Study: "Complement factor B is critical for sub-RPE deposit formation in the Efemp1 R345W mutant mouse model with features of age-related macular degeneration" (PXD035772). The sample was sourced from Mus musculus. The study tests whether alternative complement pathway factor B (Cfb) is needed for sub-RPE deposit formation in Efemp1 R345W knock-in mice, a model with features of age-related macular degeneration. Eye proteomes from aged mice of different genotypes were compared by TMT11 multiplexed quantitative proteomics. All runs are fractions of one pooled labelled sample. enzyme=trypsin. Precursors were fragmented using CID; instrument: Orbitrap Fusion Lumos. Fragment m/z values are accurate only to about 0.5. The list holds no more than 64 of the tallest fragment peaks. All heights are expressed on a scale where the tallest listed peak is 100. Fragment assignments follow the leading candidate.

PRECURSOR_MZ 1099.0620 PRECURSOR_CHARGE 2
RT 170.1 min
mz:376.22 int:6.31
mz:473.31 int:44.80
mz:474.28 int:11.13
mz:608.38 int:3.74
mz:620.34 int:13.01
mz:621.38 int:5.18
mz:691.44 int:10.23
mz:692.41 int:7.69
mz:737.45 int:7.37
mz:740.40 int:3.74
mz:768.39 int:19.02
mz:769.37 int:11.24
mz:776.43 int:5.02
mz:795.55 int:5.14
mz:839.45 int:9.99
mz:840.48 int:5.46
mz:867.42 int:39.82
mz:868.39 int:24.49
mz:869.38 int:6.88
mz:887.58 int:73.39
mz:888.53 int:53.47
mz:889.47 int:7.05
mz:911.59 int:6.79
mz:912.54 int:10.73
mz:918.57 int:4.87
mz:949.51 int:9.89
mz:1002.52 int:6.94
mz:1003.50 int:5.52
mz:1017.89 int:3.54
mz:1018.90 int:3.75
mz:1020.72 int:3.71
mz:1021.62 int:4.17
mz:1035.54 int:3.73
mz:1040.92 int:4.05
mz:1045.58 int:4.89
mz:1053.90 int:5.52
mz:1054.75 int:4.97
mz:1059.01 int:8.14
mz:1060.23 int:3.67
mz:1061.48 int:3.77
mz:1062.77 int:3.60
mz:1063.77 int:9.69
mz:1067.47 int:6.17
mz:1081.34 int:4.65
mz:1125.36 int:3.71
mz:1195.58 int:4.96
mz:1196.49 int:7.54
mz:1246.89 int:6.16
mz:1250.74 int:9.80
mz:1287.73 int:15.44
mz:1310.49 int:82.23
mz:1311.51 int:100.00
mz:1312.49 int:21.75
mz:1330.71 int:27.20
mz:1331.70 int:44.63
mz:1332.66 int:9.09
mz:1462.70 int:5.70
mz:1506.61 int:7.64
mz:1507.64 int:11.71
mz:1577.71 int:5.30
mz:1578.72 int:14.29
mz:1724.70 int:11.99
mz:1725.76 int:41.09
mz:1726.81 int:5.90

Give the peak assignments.
- 376.22: y1 +K[+229.1629]
- 473.31: y2 +P
- 620.34: y3 +F
- 691.44: y4 +A
- 887.58: y6 +PV
- 1002.52: y7 +D
- 1330.71: y10 +PC[+57.0215]A
- 795.55: y12^2+ +C[+57.0215]V
- 608.38: b4
- 768.39: b5 +C[+57.0215]
- 867.42: b6 +V
- 1195.58: b9 +PC[+57.0215]A
- 1310.49: b10 +D
- 1506.61: b12 +PV
- 1577.71: b13 +A
- 1724.70: b14 +F
- 740.40: a5
- 839.45: a6
- 474.28: y2 13C
- 621.38: y3 13C
- 769.37: b5 13C
- 868.39: b6 13C
- 888.53: y6 13C
- 1003.50: y7 13C

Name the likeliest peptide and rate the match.
[+229.1629]-FSGSC[+57.0215]VPC[+57.0215]ADPVAFPK[+229.1629] (confidence 99%)

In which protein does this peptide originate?
Serotransferrin (Tf, Q921I1), residues 173 to 188; number of other genes with the same peptide: 1.

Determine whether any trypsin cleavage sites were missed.
No missed sites.